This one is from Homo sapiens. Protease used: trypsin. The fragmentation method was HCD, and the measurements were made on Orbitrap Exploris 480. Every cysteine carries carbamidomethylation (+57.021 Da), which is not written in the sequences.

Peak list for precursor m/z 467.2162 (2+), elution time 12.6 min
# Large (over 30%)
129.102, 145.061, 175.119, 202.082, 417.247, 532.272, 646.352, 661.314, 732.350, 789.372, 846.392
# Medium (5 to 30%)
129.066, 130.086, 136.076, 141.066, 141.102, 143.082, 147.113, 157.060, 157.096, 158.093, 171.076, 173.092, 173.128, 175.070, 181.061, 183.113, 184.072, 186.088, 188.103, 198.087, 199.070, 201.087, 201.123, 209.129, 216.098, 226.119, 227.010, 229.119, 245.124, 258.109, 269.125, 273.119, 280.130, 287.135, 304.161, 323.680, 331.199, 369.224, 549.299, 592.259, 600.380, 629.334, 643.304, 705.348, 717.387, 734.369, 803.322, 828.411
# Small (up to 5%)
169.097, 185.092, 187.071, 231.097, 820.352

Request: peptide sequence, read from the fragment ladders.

Precursor m/z 467.2162, charge 2+, neutral mass 932.418 Da.

y series, read from the C-terminus, beginning at water plus a proton (19.018):
y1 175.119: +156.101 = R
y2 304.161: +129.042 = E
y3 417.247: +113.086 = L/I
y4 532.272: +115.025 = D
y5 661.314: +129.042 = E
y6 732.350: +71.036 = A
y7 789.372: +57.022 = G
y8 846.392: +57.020 = G
The whole peptide (MH+) lies 87.03 above the last y ion, matching S

Series: b; read from: N-terminus; start: a proton (1.007):
b2 145.061: +144.054 = possibly G + S
b3 202.082: +57.021 = G
b4 273.119: +71.037 = A

Calculated mass 932.420 Da; matched peptide SGGAEDLER. The ladders do not distinguish L from I.

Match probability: 0.99
Marked peaks:
internal-GA 129.07
b2 145.06
y1-NH3 158.09
internal-AE-CO 173.09
y1 175.12
b3-H2O 184.07
internal-GGA 186.09
internal-AE 201.09
internal-DL-CO 201.12
b3 202.08
internal-DL 229.12
a4 245.12
internal-GAE 258.11
b4 273.12
y2-NH3 287.14
y2 304.16
y3 417.25
y4 532.27
y5-H2O 643.30
y5 661.31
y6 732.35
y7 789.37
y8 846.39